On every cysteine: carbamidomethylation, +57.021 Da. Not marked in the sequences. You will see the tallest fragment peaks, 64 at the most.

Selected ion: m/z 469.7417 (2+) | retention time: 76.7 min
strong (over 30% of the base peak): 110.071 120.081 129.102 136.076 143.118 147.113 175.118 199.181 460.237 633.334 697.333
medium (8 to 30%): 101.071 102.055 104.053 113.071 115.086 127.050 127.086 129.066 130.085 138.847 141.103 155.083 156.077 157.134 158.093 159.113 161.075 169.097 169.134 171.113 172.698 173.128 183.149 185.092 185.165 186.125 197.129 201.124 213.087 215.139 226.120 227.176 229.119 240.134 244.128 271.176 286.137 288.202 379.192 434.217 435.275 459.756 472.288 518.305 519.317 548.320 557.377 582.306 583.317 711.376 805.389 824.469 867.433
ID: AGLDM[Oxidation]FIR
Confidence in the match: 99%
Modified residues: oxidation on M5; Calculated mass: 937.4691 Da; Backbone bonds with an ion: 7 of 7; Source protein: Short-chain alcohol dehydrogenases SDR (Rmet_1035, Q1LPK5); Precursor neutral mass: 937.469 Da; Order taken from the database: none
Fragment ions: 120.081 = imm F, 175.118 = y1, 633.334 = y5-CH4SO, 697.333 = y5, 101.071 = a2, 104.053 = imm M, 582.306 = y4, 129.066 = b2, 867.433 = y7, 518.305 = y4-CH4SO, 435.275 = y3, 288.202 = y2, 434.217 = y7++, 271.176 = y2-NH3, 286.137 = internal-GLD, 158.093 = y1-NH3

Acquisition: Source species: Cupriavidus metallidurans CH34. Experimental condition: medium: Tris-buffered mineral salt medium with sodium gluconate. Digestion of the proteins employed trypsin. Instrument: Orbitrap Exploris 480, HCD.